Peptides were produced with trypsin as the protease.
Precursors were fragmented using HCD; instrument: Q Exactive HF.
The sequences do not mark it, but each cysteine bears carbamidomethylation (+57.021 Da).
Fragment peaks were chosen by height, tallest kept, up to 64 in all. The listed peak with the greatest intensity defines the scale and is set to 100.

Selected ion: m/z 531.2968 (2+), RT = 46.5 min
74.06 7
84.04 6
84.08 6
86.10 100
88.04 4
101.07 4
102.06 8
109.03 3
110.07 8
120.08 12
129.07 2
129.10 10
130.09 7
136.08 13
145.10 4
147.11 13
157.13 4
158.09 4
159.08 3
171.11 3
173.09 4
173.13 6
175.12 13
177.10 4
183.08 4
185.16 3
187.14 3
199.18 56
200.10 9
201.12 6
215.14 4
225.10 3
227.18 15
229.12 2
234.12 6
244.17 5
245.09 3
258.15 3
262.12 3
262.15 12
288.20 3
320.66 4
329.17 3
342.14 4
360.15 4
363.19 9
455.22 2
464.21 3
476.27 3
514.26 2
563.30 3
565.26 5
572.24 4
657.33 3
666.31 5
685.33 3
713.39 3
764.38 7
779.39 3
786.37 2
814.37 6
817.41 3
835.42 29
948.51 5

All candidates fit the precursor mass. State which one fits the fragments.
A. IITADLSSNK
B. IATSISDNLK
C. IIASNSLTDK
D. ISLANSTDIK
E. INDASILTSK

C
Count of matched b and y ions: 4 for A, 2 for B, 8 for C, 5 for D and 2 for E.

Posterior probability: 0.99
Annotated peaks:
m/z 74.06: imm. T
m/z 84.08: imm. K-NH3
m/z 86.10: imm. L/I
m/z 88.04: imm. D
m/z 129.10: y1-H2O
m/z 130.09: y1-NH3
m/z 147.11: y1
m/z 159.08: AS internal
m/z 173.13: SL-CO internal
m/z 187.14: LT-CO internal
m/z 199.18: a2
m/z 201.12: SL internal
m/z 215.14: LT internal
m/z 227.18: b2
m/z 360.15: ASNS internal
m/z 363.19: y3
m/z 476.27: y4
m/z 563.30: y5
m/z 764.38: y7
m/z 817.41: y8-H2O
m/z 835.42: y8
m/z 948.51: y9
Likely interfering peptide: GDRDQLELTTSDSR (3+), giving y1 175.12, y2 262.15, y4 464.21, y5 565.26, b5 572.24, y6 666.31, b6 685.33, y7 779.39, b7 814.37